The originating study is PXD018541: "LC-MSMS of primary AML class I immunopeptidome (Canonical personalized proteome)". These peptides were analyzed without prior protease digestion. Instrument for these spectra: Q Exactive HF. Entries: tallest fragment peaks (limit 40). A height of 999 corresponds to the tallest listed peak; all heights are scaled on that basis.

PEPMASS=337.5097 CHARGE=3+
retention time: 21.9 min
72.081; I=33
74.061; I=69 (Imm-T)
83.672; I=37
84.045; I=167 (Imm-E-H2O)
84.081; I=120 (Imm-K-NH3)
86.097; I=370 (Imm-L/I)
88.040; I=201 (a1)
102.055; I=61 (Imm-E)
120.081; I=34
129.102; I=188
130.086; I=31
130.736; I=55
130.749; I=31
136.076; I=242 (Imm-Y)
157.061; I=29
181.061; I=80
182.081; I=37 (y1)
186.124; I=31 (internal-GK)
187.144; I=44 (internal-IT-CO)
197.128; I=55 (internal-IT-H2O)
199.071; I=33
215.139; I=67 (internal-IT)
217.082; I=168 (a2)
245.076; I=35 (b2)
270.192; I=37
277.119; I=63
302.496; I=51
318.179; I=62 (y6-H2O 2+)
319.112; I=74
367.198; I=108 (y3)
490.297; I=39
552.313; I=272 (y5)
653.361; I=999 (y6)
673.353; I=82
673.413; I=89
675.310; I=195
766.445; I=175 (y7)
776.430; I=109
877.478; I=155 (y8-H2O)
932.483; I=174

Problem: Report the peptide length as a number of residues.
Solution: Peptide length = 9 residues.

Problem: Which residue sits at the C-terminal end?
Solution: It is tyrosine (Y).

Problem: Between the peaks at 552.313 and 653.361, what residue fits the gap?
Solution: The peaks are 101.048 apart, matching threonine (T) with residue mass 101.048.

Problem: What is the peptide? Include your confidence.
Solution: {"DEITGKKGY": 0.99}

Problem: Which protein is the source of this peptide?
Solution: MORC family CW-type zinc finger protein 3 (MORC3, Q14149), residues 226 to 234.